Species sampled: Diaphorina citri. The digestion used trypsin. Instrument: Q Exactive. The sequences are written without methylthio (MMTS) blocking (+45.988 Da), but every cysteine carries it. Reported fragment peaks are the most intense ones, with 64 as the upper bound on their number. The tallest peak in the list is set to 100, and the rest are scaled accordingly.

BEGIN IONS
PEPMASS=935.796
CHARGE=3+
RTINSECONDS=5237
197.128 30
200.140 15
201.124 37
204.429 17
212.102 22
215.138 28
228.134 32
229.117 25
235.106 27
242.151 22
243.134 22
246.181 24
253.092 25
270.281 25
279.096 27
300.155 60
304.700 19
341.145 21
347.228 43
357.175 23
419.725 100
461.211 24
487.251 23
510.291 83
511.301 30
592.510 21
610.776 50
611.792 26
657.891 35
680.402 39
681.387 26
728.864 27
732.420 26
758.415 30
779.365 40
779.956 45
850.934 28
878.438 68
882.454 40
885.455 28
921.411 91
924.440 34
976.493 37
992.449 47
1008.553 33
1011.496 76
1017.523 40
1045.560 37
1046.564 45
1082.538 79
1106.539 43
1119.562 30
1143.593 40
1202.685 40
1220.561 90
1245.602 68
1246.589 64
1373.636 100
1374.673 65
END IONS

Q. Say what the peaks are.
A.
- 246.181: y2 +VK
- 347.228: y3 +T
- 510.291: y4 +Y
- 680.402: y6 +GI
- 882.454: y8 +DS
- 1011.496: y9 +E
- 1082.538: y10 +A
- 1245.602: y11 +Y
- 1373.636: y13 +GA
- 850.934: y16^2+ +DIV
- 921.411: b8
- 461.211: b8^2+
- 992.449: b9 +A
- 1220.561: b11 +LD
- 610.776: b11^2+
- 228.134: int VGA
- 300.155: int ALD

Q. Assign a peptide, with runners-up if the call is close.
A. TTHDFGYVALDIVGAYAEDSGIYTVK (firm, 99%)

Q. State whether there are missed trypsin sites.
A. No.

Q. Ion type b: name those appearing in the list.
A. b8, b9 and b11.

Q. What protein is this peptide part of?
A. LOW QUALITY PROTEIN: titin (LOC103524768, A0A3Q0IN52), residues 2822 to 2847.

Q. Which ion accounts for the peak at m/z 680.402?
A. That peak, m/z 680.402, is y6: the last 6 residues (GIYTVK), charge 1+.